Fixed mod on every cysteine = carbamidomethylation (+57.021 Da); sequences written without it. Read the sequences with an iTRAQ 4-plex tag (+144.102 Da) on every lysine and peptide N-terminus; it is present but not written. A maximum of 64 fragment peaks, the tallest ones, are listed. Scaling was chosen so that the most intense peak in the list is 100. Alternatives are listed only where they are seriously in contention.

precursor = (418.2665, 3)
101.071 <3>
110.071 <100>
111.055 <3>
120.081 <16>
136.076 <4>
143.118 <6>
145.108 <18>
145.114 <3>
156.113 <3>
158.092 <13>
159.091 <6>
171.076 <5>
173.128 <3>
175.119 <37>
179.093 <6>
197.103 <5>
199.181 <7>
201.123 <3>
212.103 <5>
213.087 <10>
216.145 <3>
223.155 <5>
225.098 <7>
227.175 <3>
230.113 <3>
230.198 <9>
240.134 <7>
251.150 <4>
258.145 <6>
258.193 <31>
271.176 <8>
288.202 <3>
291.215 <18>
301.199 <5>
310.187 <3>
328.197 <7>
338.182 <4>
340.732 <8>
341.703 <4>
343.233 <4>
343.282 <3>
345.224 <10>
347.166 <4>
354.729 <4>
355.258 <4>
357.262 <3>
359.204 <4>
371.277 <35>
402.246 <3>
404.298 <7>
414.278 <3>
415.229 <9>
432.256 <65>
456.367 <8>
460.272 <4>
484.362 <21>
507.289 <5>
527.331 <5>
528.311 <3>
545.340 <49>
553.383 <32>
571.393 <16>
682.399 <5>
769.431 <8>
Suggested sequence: LLISHLSGIR
Estimated probability: 0.99
Chemical formula: C54[13C]3H101N16[15N]O14
Precursor error: -0.7 ppm
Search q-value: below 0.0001
Protein: Serine beta-lactamase-like protein LACTB, mitochondrial (Lactb, Q9EP89)
Position in protein: 210-219
Protein's organism: Mus musculus
Observed mass: 1251.778 Da
Order not fixed by the main ion series: none
Ion assignments:
110.071 imm. H
432.256 y(4)
545.340 y(5)
175.119 y(1)
371.277 b(2)
553.383 b(4)-18
258.193 b(1)
484.362 b(3)
145.108 intact tag
571.393 b(4)
158.092 y(1)-17
345.224 y(3)
415.229 y(4)-17
230.198 a(1)
769.431 y(7)
456.367 a(3)
271.176 y(2)-17
225.098 internal-SH
199.181 internal-LI-28
328.197 y(3)-17
240.134 internal-LSG-18
258.145 internal-LSG
223.155 internal-HL-28
197.103 internal-SH-28
527.331 y(5)-18
682.399 y(6)
338.182 internal-ISH
341.703 y(6)(2+)
251.150 internal-HL
354.729 b(5)(2+)
227.175 internal-LI
288.202 y(2)
343.282 a(2)
173.128 internal-IS-28
528.311 y(5)-17
201.123 internal-IS

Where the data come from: The sample material stems from Mus musculus. enzyme=trypsin. Recorded on Q Exactive.